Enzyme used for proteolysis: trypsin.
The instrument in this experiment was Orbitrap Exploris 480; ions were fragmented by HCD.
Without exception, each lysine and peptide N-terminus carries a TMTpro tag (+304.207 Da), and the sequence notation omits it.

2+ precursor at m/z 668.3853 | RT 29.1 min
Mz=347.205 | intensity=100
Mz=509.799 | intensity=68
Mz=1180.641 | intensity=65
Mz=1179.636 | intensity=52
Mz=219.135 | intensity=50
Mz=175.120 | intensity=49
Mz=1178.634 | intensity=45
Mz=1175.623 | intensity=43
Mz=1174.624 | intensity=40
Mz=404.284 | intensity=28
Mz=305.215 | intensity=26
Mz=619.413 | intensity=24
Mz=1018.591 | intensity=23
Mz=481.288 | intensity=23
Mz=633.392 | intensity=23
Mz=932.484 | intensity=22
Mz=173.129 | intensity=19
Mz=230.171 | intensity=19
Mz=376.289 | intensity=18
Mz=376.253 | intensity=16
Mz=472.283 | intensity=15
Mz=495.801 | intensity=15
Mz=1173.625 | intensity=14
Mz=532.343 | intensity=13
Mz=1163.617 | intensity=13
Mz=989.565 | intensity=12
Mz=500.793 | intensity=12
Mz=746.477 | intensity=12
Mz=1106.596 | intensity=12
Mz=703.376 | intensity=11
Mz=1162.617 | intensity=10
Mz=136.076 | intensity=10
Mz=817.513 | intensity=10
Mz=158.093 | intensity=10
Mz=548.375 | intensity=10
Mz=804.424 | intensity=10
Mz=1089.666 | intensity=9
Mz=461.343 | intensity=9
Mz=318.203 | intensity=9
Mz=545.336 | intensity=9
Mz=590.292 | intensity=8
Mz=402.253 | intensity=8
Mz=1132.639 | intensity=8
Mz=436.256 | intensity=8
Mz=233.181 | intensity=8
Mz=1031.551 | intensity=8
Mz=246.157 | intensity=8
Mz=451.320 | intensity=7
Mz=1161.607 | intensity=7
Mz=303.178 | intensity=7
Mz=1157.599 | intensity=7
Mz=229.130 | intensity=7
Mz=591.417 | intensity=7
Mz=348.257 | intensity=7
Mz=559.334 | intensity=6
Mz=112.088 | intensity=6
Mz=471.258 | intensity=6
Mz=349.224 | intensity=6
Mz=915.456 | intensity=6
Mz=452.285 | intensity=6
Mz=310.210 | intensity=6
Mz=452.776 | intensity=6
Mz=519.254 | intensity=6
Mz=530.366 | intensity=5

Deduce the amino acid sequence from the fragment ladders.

For the precursor at m/z 668.3853 in charge state 2+, the neutral mass is 1334.756 Da.

Starting from water plus a proton (19.018), the y series reads from the C-terminus:
y1 175.120: +156.102 = R
y2 246.157: +71.037 = A
y3 347.205: +101.048 = T
y5 519.254: +172.049 = perhaps D + G (order unknown)
y6 590.292: +71.038 = A
y7 703.376: +113.084 = L/I
y8 804.424: +101.048 = T
y9 932.484: +128.060 = Q
MH+ exceeds the last y ion by 403.28, corresponding to V with the terminal +304.21

For the b series, read from the N-terminus and start from a proton (1.007):
b1 404.284: +403.277 = V with the terminal +304.21
b2 532.343: +128.059 = Q
b3 633.392: +101.049 = T
b4 746.477: +113.085 = L/I
b5 817.513: +71.036 = A
b7 989.565: +172.052 = perhaps D + G (order unknown)
Difference between MH+ less water and the last b ion: 328.19 = an unassigned stretch

Sequence with mass gaps: VQTLA(172.052 Da)TAR. Read L as L or I.

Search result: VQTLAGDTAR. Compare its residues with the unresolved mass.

172.052: GD, 172.048 by calculation
Peptide mass: 1334.748 Da (calculated).

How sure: 99%
Peak labels: 175.120: y1; 246.157: y2; 347.205: y3; 519.254: y5; 590.292: y6; 703.376: y7; 804.424: y8; 932.484: y9; 404.284: b1; 532.343: b2; 633.392: b3; 746.477: b4; 817.513: b5; 989.565: b7; 158.093: y1-NH3; 229.130: y2-NH3; 915.456: y9-NH3; 376.289: a1; 112.088: imm(R-NH3); 305.215: intact tag